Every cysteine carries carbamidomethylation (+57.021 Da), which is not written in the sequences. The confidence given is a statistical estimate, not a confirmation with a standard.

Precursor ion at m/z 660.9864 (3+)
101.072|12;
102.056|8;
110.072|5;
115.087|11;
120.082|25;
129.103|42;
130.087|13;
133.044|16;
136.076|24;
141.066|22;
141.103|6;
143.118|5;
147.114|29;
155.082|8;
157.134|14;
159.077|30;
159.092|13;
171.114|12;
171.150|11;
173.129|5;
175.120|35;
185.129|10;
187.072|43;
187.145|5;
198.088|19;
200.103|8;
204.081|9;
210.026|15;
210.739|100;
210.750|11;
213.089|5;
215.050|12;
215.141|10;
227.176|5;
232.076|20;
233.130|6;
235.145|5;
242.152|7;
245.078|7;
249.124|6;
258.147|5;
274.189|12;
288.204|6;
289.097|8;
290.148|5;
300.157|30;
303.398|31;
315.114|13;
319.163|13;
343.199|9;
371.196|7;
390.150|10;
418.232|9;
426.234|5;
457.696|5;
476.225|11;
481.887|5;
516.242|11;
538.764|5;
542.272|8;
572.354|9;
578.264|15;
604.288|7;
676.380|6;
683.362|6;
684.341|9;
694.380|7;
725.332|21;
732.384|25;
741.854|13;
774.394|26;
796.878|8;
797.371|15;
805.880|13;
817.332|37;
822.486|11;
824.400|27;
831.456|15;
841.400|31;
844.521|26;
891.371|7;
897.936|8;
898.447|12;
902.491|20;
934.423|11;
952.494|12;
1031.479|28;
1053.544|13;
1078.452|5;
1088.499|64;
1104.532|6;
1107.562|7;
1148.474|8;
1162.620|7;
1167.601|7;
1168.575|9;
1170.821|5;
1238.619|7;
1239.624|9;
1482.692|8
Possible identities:
1. GELAQDEANTKVFCVGDK	0.99
Modifications: only the fixed ones
Elemental formula: C83H133N23O31S
Monoisotopic mass: 1979.9259 Da
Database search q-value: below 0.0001
Source protein: ATP synthase subunit gamma, mitochondrial (ATPsyngamma, O01666)
Protein's organism: Drosophila melanogaster
Stretches of unproven order: G1-E2, A8-N9, G16-D17
Annotated peaks:
| m/z | ion |
|---|---|
| 147.114 | y1 |
| 319.163 | y3 |
| 418.232 | y4 |
| 578.264 | y5 |
| 725.332 | y6 |
| 824.400 | y7 |
| 952.494 | y8 |
| 1053.544 | y9 |
| 1238.619 | y11 |
| 684.341 | y12++ |
| 1482.692 | y13 |
| 741.854 | y13++ |
| 805.880 | y14++ |
| 841.400 | y15++ |
| 897.936 | y16++ |
| 187.072 | b2 |
| 300.157 | b3 |
| 371.196 | b4 |
| 129.103 | y1-H2O |
| 130.087 | y1-NH3 |
| 796.878 | y14-H2O++ |
| 797.371 | y14-NH3++ |
| 159.077 | a2 |
| 343.199 | a4 |
| 101.072 | immonium Q |
| 102.056 | immonium E |
| 120.082 | immonium F |
| 133.044 | immonium C(cam) |
| 1239.624 | y11 M+1 |

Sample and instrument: The sample analysed here came from Drosophila melanogaster. Protease used: trypsin. Fragmentation was done with HCD.